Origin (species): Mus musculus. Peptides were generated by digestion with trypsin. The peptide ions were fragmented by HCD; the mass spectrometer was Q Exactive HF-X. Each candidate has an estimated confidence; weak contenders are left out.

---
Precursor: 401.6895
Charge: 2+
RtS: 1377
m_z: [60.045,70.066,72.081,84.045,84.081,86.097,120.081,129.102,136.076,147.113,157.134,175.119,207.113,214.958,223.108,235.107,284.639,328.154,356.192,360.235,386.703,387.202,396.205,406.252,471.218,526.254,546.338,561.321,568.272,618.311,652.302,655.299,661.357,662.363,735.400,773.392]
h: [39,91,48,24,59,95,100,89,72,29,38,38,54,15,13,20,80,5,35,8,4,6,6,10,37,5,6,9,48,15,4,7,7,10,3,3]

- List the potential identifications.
  FSPDGNR(+10) (95%)

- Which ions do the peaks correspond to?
  120.081  imm F
70.066  imm P
284.639  y5²⁺
207.113  a2
568.272  y5
60.045  imm S
471.218  y4
356.192  y3
235.107  b2
655.299  y6
328.154  y6²⁺

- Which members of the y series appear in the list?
  y3, y4, y5 and y6.

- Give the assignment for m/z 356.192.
  The ion at m/z 356.192 is y3, corresponding to the last 3 residues (GNR), charge 1+.

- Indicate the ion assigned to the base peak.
  m/z 120.081, ion imm F, the immonium ion of phenylalanine.